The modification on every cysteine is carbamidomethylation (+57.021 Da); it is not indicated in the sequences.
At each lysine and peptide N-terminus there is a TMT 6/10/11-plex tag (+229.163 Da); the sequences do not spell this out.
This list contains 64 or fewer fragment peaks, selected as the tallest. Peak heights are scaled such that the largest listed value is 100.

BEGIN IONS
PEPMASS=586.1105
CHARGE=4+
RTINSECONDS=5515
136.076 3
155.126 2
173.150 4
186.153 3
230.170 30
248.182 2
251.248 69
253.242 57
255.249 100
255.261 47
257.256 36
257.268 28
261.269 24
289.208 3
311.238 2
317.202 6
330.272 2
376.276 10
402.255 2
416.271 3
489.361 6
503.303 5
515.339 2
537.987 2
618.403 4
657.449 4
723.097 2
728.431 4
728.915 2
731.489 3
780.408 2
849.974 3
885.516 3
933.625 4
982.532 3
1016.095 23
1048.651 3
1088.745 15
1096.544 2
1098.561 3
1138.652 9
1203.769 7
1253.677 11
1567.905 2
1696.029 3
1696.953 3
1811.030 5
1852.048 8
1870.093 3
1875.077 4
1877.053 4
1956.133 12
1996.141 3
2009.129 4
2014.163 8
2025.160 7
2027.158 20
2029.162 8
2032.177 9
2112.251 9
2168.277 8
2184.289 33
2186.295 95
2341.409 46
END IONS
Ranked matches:
  SVSYKDDKLEIK 0.90
Precursor mass error: +2.3 ppm | Explained intensity: 19% | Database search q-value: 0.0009 | Protein match: Apoptosis-inducing factor 1, mitochondrial (A0A3Q2GLN5) | Position in protein: 401-412 | Order taken from the database: Y4-D6
Annotated peaks: precursor = 2341.409, cleaved tag = 230.170, y5 = 1088.745, b7 = 1253.677, y1 = 376.276, b6 = 1138.652, y6 = 1203.769, y2 = 489.361, b1 = 317.202, b3 = 503.303, y3 = 618.403, y4 = 731.489, Y immonium = 136.076, b2 = 416.271, a1 = 289.208

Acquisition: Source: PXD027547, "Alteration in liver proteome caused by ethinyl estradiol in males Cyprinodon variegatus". The origin of the sample is Cyprinodon variegatus. Recorded for this sample: run type: fraction series; material: liver; sex: male; TMT mix: 5 ethinyl estradiol 100 ng/L pools and 5 solvent control (DMSO) pools; time: 7 days exposure. Protease used: trypsin. Instrument | LTQ Orbitrap Elite.